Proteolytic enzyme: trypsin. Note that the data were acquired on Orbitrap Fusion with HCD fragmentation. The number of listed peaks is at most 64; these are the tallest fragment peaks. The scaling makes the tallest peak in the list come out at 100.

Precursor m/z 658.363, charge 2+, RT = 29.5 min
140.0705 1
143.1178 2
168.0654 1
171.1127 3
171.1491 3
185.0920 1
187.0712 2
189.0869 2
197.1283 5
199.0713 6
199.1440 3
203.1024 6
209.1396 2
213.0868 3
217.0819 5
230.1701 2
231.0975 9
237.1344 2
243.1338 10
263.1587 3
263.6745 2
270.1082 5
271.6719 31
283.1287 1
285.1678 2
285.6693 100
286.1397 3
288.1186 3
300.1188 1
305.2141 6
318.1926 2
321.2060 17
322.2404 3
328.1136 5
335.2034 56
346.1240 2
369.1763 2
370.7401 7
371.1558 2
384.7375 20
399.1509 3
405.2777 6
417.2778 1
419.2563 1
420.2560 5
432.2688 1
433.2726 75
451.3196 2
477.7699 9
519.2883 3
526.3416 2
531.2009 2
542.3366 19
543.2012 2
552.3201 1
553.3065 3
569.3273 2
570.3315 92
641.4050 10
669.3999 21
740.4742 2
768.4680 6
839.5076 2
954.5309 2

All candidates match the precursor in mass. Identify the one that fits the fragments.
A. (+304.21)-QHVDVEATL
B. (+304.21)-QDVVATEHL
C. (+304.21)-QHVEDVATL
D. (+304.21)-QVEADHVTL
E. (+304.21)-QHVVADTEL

Answer: E
Count of matched b and y ions: 3 for A, 1 for B, 3 for C, 1 for D and 9 for E.

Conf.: very likely, 95%
Peak annotations: 433.2726 b1; 570.3315 b2; 669.3999 b3; 768.4680 b4; 384.7375 b4^2; 839.5076 b5; 420.2560 b5^2; 954.5309 b6; 477.7699 b6^2; 243.1338 y2-H2O; 552.3201 b2-H2O; 553.3065 b2-NH3; 519.2883 b7-H2O^2; 405.2777 a1; 542.3366 a2; 641.4050 a3; 740.4742 a4; 143.1178 internal-VA-CO; 171.1127 internal-VA; 171.1491 internal-VV-CO; 187.0712 internal-AD; 189.0869 internal-DT-CO; 199.0713 internal-DT-H2O; 199.1440 internal-VV; 203.1024 internal-TE-CO; 209.1396 internal-HV-CO; 213.0868 internal-TE-H2O; 217.0819 internal-DT; 231.0975 internal-TE; 237.1344 internal-HV; 270.1082 internal-ADT-H2O; 286.1397 internal-VAD; 288.1186 internal-ADT; 328.1136 internal-DTE-H2O; 346.1240 internal-DTE; 305.2141 tag ion